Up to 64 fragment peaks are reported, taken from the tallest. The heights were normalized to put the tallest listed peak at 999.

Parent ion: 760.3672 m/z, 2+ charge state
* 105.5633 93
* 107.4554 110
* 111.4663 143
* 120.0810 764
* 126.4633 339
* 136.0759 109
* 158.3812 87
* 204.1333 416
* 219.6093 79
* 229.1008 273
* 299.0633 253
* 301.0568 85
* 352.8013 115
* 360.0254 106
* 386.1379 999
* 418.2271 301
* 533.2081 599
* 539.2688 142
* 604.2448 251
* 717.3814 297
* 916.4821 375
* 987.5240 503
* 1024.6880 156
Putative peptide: C(+39.99)IEFAAQWLDVGK
Confidence in the match: 70%
Neutral mass: 1518.720 Da
Labelled peaks:
120.0810,imm. F
204.1333,y2
229.1008,a2
386.1379,b3
418.2271,y4
533.2081,b4
604.2448,b5
717.3814,y6
916.4821,y8
987.5240,y9

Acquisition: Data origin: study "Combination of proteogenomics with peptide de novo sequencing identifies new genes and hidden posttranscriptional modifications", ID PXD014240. The sample was taken from Sordaria macrospora. Recorded for this sample: strain: R19027 (wild type); genotype: wild type; genome: PRJNA391581; material: mycelium; time: 7 days; medium: BMM liquid medium; method: trypsin digestion, pH 8. The proteins had been digested by trypsin.